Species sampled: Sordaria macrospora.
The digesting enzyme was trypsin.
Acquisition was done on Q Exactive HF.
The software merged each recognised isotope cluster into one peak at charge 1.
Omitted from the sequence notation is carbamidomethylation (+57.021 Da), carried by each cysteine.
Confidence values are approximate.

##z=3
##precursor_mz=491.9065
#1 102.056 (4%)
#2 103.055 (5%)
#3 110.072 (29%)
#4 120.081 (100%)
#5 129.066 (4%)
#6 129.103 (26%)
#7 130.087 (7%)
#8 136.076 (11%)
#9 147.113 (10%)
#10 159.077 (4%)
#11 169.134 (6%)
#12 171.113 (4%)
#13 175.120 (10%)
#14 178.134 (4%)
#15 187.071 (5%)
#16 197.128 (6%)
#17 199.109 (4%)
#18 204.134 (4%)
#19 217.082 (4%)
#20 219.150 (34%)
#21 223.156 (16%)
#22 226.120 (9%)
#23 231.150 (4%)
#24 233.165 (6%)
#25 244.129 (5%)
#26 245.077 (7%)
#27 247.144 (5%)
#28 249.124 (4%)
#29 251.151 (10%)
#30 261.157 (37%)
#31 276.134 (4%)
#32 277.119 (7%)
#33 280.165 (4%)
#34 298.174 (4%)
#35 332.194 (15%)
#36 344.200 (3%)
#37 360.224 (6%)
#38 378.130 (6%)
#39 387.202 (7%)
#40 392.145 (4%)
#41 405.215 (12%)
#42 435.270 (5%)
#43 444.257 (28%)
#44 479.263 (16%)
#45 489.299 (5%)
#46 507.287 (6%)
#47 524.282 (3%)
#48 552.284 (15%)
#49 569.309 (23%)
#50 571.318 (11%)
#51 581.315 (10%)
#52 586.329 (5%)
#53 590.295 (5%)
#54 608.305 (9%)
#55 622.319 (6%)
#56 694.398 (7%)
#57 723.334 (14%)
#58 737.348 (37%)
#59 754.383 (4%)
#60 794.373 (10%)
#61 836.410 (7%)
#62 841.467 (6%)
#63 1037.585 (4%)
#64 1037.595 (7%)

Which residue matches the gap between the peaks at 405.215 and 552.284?
gap=147.069; residue=phenylalanine (F); residue mass=147.068

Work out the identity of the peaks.
147.113 is y1 | 261.157 is y2 | 332.194 is y3 | 479.263 is y4 | 608.305 is y5 | 723.334 is y6 | 794.373 is y7 | 405.215 is b3 | 552.284 is b4 | 129.103 is y1-H2O | 130.087 is y1-NH3 | 244.129 is y2-NH3 | 590.295 is y5-H2O | 387.202 is b3-H2O | 392.145 is DEF internal | 102.056 is immonium E | 120.081 is immonium F

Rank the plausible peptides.
KFEFQADEFANK, 99%

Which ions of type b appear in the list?
b3 and b4.

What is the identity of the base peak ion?
The m/z 120.081 peak is immonium F, meaning the immonium ion of phenylalanine.